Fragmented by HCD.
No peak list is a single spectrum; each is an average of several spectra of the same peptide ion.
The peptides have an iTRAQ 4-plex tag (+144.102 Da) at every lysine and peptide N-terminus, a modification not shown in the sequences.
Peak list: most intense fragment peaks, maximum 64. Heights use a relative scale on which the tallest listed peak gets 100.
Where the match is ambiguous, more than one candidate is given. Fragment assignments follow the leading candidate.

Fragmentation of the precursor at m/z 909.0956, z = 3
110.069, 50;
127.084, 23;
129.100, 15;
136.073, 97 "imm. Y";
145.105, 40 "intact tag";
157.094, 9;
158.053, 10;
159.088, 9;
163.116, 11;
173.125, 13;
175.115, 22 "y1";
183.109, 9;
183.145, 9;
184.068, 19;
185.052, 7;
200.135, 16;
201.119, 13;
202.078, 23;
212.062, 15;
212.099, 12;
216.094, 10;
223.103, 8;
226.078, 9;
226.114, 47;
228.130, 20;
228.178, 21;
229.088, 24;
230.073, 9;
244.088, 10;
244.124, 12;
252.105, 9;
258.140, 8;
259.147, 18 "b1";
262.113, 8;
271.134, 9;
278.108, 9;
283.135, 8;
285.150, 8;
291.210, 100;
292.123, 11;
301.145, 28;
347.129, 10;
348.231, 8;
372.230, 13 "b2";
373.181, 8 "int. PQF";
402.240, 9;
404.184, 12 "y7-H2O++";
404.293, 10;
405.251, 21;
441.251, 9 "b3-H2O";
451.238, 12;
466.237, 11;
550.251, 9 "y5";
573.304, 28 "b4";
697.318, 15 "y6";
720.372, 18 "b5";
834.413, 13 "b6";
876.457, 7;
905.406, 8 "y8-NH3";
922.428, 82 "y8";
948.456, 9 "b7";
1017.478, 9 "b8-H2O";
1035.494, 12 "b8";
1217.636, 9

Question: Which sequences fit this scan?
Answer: NLSNFNNSYQYNSIPQFNSSSR
Confidence: confident, 99%

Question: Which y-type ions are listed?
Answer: y1, y5, y6 and y8.

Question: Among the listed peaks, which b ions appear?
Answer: b1, b2, b4, b5, b6, b7 and b8.